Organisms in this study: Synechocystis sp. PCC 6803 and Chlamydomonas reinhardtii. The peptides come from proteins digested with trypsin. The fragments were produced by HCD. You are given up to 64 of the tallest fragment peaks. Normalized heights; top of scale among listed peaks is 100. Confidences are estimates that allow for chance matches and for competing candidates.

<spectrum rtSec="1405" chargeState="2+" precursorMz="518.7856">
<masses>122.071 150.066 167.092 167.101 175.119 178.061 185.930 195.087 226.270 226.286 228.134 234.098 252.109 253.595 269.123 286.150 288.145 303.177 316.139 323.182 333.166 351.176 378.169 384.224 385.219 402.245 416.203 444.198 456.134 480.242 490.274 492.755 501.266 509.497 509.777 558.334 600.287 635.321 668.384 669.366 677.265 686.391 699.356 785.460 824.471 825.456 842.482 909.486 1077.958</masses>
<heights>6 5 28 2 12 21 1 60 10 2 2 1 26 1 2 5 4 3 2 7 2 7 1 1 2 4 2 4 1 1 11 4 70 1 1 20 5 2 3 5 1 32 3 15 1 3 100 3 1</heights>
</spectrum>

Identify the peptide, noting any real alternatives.
GHGVQGVVQR (confidence 99%)

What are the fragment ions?
175.12 [y1]; 303.18 [y2]; 402.25 [y3]; 558.33 [y5]; 686.39 [y6]; 785.46 [y7]; 842.48 [y8]; 490.27 [y9(2+)]; 195.09 [b2]; 252.11 [b3]; 351.18 [b4]; 635.32 [b7]; 286.15 [y2-NH3]; 385.22 [y3-NH3]; 669.37 [y6-NH3]; 825.46 [y8-NH3]; 234.10 [b3-H2O]; 333.17 [b4-H2O]; 167.09 [a2]; 323.18 [a4]; 509.78 [precursor-H2O(2+)]; 228.13 [int VQ]; 384.22 [int VQGV]

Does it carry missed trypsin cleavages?
The peptide contains none.

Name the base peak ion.
m/z 842.482 is assigned as y8, that is, the last 8 residues (GVQGVVQR), charge 1+.

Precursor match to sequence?
The error is -0.7 ppm, given a calculated m/z of 518.7860.